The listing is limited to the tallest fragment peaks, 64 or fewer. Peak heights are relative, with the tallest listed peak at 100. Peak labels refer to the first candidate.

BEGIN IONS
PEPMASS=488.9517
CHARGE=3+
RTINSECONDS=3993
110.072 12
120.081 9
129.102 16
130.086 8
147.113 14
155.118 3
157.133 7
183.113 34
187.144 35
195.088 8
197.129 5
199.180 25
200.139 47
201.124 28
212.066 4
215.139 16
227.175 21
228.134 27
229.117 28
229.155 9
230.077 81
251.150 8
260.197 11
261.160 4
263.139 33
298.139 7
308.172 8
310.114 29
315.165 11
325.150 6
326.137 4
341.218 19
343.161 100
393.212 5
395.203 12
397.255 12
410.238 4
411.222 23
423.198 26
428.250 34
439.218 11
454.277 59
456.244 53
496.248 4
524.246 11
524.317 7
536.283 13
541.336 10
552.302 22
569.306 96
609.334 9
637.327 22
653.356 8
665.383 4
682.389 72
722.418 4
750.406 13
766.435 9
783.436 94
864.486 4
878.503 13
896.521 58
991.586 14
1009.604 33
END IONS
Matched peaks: y1 +K = 147.113; y2 +I = 260.197; y3 +H = 397.255; y4 +G = 454.277; y5 +D = 569.306; y6 +L = 682.389; y7 +T = 783.436; y8 +L = 896.521; y9 +L = 1009.604; b2 +LD = 229.117; b3 +N = 343.161; b4 +I = 456.244; y1-H2O = 129.102; y1-NH3 = 130.086; y8-H2O = 878.503; y9-H2O = 991.586; b3-H2O = 325.150; b3-NH3 = 326.137; b4-NH3 = 439.218; b5-NH3 = 552.302; b6-NH3 = 665.383; b7-NH3 = 766.435; a2 = 201.124; a3 = 315.165; a4 = 428.250; internal LT-CO = 187.144; internal GH = 195.088; internal LT-H2O = 197.129; internal IL-CO = 199.180; internal NI-CO = 200.139; internal LT = 215.139; internal IL = 227.175; internal NI = 228.134; internal DN = 230.077; internal HI = 251.150; internal GHI = 308.172; internal DGH = 310.114; internal NIL = 341.218; internal LDGH = 423.198; imm H = 110.072
Candidate peptides:
1. LDNILLTLDGHIK, probability 99%
Modified residues: none | Calculated mass: 1463.8348 Da | Precursor error: -1.0 ppm | Explained intensity: 82% | Bond coverage: 11 of 12 | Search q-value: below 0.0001 | Protein: Protein kinase C-like (SMACR_04666, A0A8S8ZTD4) | Residues: 949-961

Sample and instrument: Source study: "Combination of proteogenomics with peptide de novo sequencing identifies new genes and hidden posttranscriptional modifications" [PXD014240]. Taxon: Sordaria macrospora. The sample: strain: R19027 (wild type); genotype: wild type; genome: PRJNA391581; material: mycelium; time: 7 days; medium: BMM liquid medium; method: trypsin digestion, pH 8. Protease used: trypsin.